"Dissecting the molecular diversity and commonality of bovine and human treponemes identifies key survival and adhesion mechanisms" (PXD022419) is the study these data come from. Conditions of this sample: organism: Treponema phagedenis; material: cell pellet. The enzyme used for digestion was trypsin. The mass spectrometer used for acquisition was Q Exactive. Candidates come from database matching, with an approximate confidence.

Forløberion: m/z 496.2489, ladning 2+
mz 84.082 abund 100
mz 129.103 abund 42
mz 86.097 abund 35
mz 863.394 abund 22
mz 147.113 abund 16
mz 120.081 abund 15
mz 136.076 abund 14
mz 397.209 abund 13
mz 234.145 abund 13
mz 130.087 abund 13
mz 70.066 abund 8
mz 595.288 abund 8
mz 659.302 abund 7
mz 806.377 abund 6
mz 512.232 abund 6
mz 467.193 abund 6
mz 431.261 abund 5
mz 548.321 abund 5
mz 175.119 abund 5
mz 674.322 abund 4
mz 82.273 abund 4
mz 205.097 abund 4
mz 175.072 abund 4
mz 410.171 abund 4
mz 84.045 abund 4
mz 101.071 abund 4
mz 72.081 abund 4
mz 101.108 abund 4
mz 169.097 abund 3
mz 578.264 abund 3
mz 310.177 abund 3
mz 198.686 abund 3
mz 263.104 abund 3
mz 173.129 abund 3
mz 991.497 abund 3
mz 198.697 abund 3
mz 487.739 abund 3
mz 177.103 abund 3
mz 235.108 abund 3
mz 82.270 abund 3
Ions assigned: 84.082 [Imm-K-NH3] | 101.108 [a1] | 120.081 [Imm-F] | 129.103 [y1-H2O] | 130.087 [y1-NH3] | 136.076 [Imm-Y] | 147.113 [y1] | 169.097 [b2-NH3] | 234.145 [y2] | 397.209 [y3] | 410.171 [internal-FFD] | 467.193 [internal-GFFD] | 487.739 [precursor-NH3^2] | 512.232 [y4] | 578.264 [b5-NH3] | 595.288 [b5] | 659.302 [y5] | 806.377 [y6] | 863.394 [y7]
What it could be:
1. KGFFDYSK - 99%
Theoretical neutral mass: 990.4811 Da; Mass error: +2.2 ppm; Cleavages seen: 7 of 7